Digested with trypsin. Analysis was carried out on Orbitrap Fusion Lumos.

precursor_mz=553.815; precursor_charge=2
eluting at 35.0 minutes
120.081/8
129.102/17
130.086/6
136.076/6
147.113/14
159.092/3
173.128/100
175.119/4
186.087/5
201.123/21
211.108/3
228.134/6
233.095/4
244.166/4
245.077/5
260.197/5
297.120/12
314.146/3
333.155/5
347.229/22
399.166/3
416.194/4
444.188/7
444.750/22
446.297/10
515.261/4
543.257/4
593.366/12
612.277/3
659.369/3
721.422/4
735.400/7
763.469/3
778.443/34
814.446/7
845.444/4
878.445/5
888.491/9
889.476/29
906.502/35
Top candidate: TVQGQFVSLK, probability 99%
Modified residues: none | Molecular formula: C50H83N13O15 | Explained intensity: 80% | Bonds covered: 8 of 9 | Neutral mass: 1105.615 Da
Fragment matches: 173.128 a2+ | 906.502 y8+ | 778.443 y7+ | 889.476 y8-NH3+ | 347.229 y3+ | 444.750 y8-H2O++ | 201.123 b2+ | 129.102 y1-H2O+ | 147.113 y1+ | 593.366 y5+ | 446.297 y4+ | 888.491 y8-H2O+ | 120.081 imm. F | 228.134 internal-VQ | 130.086 y1-NH3+ | 333.155 internal-GQF | 260.197 y2+ | 186.087 internal-QG | 721.422 y6+ | 314.146 internal-QGQ